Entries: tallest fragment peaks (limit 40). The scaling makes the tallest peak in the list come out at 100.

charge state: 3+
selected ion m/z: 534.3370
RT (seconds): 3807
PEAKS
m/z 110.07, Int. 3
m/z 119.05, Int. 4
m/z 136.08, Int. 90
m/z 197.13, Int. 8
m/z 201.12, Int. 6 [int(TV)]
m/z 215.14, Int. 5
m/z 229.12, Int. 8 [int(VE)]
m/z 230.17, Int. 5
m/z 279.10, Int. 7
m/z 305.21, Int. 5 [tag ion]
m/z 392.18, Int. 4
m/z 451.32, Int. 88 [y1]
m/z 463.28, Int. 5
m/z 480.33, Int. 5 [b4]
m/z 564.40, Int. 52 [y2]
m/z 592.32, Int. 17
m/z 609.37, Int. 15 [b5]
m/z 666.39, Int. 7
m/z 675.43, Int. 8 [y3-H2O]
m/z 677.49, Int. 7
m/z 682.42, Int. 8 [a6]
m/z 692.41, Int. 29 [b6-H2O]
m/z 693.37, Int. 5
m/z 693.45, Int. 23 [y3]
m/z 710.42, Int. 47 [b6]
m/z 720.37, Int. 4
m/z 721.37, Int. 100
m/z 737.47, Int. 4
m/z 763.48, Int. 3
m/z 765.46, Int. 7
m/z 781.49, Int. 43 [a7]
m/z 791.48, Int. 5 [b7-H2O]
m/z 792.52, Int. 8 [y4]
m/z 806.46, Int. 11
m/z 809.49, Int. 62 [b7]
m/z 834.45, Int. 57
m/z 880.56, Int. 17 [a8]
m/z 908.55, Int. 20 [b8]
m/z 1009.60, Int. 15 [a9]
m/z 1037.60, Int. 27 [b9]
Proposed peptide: RPILETVVEIK(+304.21)
Probability correct: 99%
Calculated mass: 1599.9884 Da | Precursor mass error: +0.5 ppm | Intensity explained: 58% | Backbone bonds with an ion: 7 of 10 | Protein: Disks large homolog 2 (Dlg2, Q63622) | Residues: 185-195 | Taxon: Rattus norvegicus | Precursor neutral mass: 1599.989 Da | Residues whose order the peaks leave open: R1-L4

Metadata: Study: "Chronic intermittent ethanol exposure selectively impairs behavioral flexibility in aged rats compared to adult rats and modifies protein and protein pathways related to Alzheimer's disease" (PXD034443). Organism of origin: Rattus norvegicus. Recorded for this sample: material: hippocampus; time: young adult (8 weeks old at start); tmt mix: ethanol gavage and water gavage rats; fraction: 24. Protease for the digest: trypsin. These spectra were measured on Q Exactive HF.